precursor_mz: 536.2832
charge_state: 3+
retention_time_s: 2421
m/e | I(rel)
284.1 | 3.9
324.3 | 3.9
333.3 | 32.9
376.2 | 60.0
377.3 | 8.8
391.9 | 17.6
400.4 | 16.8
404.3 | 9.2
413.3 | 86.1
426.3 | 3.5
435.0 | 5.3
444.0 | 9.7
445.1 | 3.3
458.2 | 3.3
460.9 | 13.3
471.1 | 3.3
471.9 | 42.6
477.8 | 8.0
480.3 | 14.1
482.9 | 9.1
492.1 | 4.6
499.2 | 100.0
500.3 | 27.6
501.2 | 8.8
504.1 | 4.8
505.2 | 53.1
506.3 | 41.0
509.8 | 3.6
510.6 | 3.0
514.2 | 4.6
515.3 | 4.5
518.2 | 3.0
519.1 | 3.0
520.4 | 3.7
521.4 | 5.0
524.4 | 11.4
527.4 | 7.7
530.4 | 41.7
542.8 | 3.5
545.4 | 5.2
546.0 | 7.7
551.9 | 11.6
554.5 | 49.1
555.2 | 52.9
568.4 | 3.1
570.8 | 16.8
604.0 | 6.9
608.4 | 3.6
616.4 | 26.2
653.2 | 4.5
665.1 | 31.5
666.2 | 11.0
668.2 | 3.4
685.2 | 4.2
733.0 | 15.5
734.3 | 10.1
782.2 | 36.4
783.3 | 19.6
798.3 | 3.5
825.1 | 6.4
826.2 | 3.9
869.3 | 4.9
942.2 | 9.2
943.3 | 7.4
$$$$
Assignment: [TMT6plex]-VAVPGEC[Carbamidomethyl]C[Carbamidomethyl]EK[TMT6plex], probability 99%
Mods: a TMT 6/10/11-plex tag on the N-terminus, carbamidomethylation on C7, carbamidomethylation on C8 and a TMT 6/10/11-plex tag on K10
Molecular formula: C62[13C]8H117N15[15N]2O21S2
Error: +1.1 ppm
Bonds covered: 7 of 9
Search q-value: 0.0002
Protein: CCN family member 3 (Ccn3, Q64299)
Location: 155-164
Species: Mus musculus
Neutral mass: 1605.828 Da
Marked peaks:
y3++ 333.3
y1 376.2
y1 iso1 377.3
b6++ 391.9
b2 400.4
y4++ 413.3
a3 471.1
b7++ 471.9
y5++ 477.8
b3 499.2
b3 iso1 500.3
y2 505.2
precursor-H2O+++ 530.4
b8++ 551.9
y7++ 555.2
b9++ 616.4
b5 653.2
y3 665.1
y3 iso1 666.2
b6 782.2
b6 iso1 783.3
b7 942.2

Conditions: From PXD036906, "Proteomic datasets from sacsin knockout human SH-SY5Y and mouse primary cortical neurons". The sample material stems from Mus musculus. Peptides were produced with trypsin as the protease. These are CID spectra. Fragments were measured at unit resolution, so match them within 0.5 m/z.